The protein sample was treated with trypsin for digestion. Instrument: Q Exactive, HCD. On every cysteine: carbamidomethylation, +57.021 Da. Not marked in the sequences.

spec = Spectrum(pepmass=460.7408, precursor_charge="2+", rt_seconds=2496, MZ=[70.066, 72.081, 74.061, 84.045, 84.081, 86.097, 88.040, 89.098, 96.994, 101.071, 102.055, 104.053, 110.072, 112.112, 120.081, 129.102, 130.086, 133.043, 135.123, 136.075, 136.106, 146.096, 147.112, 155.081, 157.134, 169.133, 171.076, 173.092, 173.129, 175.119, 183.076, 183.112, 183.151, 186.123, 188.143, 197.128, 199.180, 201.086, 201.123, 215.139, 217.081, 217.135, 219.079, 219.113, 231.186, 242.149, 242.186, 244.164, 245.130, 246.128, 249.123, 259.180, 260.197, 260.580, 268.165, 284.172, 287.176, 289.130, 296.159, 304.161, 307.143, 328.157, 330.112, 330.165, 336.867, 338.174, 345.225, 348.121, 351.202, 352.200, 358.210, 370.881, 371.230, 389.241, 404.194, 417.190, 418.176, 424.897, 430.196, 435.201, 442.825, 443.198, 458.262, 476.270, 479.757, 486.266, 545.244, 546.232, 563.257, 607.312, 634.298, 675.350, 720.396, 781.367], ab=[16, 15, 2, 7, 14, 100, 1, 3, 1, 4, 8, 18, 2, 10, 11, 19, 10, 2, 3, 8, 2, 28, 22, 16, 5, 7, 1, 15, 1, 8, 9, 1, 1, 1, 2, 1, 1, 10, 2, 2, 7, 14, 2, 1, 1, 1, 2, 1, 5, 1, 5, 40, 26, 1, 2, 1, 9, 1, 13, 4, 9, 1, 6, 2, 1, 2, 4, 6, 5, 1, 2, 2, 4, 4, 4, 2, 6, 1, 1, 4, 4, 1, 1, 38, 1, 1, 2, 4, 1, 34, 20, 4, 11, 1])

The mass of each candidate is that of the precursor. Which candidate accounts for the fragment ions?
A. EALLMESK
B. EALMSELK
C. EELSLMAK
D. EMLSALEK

(B)
Matches (b and y ions) = 5 for A, 8 for B, 1 for C and 2 for D.

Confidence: very high
Peak labels:
86.097	imm(L/I)
476.270	y4
607.312	y5
260.197	y2
147.112	y1
129.102	y1-H2O
104.053	imm(M)
173.092	a2
217.135	internal-LM-CO
84.081	imm(K-NH3)
296.159	b3-H2O
720.396	y6
130.086	y1-NH3
201.086	b2
183.076	b2-H2O
102.055	a1
84.045	imm(E-H2O)
217.081	internal-SE
348.121	internal-MSE
330.112	internal-MSE-H2O
245.130	internal-LM
371.230	y3-H2O
304.161	y5^2
389.241	y3
219.079	internal-MS
330.165	internal-SEL
242.186	y2-H2O
458.262	y4-H2O